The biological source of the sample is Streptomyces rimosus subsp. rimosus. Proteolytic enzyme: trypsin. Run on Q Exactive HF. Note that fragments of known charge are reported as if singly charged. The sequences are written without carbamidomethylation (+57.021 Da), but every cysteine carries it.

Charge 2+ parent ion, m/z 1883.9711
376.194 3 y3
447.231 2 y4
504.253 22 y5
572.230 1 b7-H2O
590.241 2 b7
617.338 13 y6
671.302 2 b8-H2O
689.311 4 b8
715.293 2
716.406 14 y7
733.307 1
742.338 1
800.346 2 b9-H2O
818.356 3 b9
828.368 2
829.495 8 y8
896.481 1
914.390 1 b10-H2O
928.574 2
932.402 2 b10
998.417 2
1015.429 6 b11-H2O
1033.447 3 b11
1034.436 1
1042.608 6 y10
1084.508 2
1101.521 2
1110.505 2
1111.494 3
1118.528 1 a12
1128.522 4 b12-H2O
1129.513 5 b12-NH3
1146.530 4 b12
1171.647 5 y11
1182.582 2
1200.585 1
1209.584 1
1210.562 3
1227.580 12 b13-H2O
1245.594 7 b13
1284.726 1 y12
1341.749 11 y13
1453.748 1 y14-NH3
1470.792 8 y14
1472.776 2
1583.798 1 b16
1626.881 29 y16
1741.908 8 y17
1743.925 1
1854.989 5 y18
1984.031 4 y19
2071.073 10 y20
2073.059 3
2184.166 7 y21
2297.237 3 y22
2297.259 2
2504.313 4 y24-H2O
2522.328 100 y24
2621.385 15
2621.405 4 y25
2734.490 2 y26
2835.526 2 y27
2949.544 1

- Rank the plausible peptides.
  GSGVSSDVENTIVPQLLSEIDGVEGLENVIVIGASNR
P(correct): 0.99

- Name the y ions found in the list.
  y3, y4, y5, y6, y7, y8, y10, y11, y12, y13, y14, y16, y17, y18, y19, y20, y21, y22, y24, y25, y26 and y27.

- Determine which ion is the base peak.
  The peak at m/z 2522.328 belongs to y24, i.e. the last 24 residues (PQLLSEIDGVEGLENVIVIGASNR), charge 1+.